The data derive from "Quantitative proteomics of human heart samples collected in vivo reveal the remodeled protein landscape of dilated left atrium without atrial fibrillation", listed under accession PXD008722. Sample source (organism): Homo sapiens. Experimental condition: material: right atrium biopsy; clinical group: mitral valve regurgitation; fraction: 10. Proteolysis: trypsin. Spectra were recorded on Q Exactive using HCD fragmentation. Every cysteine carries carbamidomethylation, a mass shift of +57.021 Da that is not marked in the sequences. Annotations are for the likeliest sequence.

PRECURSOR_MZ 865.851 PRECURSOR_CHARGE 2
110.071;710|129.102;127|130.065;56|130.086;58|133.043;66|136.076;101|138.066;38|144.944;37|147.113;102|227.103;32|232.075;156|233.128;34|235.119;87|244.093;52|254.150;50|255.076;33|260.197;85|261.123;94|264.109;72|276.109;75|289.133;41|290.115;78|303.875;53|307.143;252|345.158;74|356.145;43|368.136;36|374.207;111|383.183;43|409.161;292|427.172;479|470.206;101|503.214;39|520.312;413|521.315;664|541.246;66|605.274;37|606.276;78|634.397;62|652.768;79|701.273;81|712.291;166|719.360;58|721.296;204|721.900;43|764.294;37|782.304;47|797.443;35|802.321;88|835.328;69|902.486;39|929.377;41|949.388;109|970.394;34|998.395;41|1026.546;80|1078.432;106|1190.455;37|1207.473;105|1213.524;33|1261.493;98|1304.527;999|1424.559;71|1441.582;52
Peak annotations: y1 +K 147.11; y2 +C 307.14; y3 +Y 470.21; y4 +A 541.25; y5 +C 701.27; y6 +T 802.32; y7 +F 949.39; y8 +E 1078.43; y9 +E 1207.47; y10 +P 1304.53; y10^2+ 652.77; y11 +H 1441.58; y11^2+ 721.30; b2 +SW(ox) 290.12; b3 +H 427.17; b6 +PEE 782.30; b7 +F 929.38; b9 +TC 1190.46; b10 +A 1261.49; b11 +Y 1424.56; y1-H2O 129.10; y1-NH3 130.09; y2-H2O 289.13; y11-H2O^2+ 712.29; b3-H2O 409.16; b6-H2O 764.29; int. PE 227.10; int. CA 232.08; int. HP 235.12; int. PEE 356.15; int. PEEF 503.21; H immonium 110.07; C(cam) immonium 133.04; Y immonium 136.08
Suggested sequence: SW(ox)HPEEFTCAYCK
Reliability: 0.75
Also possible: something else (confidence 0.25)
Neutral mass: 1729.687 Da